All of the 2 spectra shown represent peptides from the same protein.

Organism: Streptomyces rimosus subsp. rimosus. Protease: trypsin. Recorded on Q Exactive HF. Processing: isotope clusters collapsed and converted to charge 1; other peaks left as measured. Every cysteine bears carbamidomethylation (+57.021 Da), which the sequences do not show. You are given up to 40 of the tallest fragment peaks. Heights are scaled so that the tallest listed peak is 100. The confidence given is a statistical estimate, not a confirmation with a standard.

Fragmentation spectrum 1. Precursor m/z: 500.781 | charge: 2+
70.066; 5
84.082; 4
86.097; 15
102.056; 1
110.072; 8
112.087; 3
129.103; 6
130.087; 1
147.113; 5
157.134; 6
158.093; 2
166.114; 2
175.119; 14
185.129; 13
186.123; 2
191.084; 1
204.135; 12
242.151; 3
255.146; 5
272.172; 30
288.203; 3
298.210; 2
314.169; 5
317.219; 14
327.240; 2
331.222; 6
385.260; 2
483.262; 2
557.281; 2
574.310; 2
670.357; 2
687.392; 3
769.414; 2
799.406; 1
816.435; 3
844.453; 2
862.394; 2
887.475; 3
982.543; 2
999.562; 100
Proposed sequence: LAELAGDRR [firm]
Fragment ions: [(86.097, "immonium L/I"), (102.056, "immonium E"), (112.087, "immonium R-NH3"), (157.134, "a2"), (158.093, "y1-NH3"), (175.119, "y1"), (185.129, "b2"), (242.151, "LAG internal"), (314.169, "b3"), (331.222, "y2"), (557.281, "y5-NH3"), (574.310, "y5"), (687.392, "y6"), (799.406, "y7-NH3"), (816.435, "y7"), (887.475, "y8")]

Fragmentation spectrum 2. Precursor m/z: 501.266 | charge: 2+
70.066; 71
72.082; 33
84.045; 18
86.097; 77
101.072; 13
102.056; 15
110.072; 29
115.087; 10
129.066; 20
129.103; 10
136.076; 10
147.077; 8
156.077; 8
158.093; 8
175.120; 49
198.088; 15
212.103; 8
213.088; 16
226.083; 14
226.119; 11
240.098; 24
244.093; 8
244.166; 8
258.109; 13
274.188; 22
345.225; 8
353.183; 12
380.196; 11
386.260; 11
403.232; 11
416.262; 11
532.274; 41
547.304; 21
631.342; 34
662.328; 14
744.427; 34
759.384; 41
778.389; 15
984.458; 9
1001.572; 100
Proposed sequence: EQLVEEVR [firm]
Fragment ions: [(72.082, "immonium V"), (84.045, "immonium E-H2O"), (86.097, "immonium L/I"), (101.072, "immonium Q"), (102.056, "a1"), (158.093, "y1-NH3"), (175.120, "y1"), (240.098, "b2-H2O"), (258.109, "b2"), (274.188, "y2"), (353.183, "b3-H2O"), (403.232, "y3"), (532.274, "y4"), (631.342, "y5"), (744.427, "y6")]

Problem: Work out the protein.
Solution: glycogen phosphorylase (malP, A0ABY3YXX4).

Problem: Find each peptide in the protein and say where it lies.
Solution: LAELAGDRR (66-74), EQLVEEVR (489-496).

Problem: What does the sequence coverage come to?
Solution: 17 out of 905 residues (2%).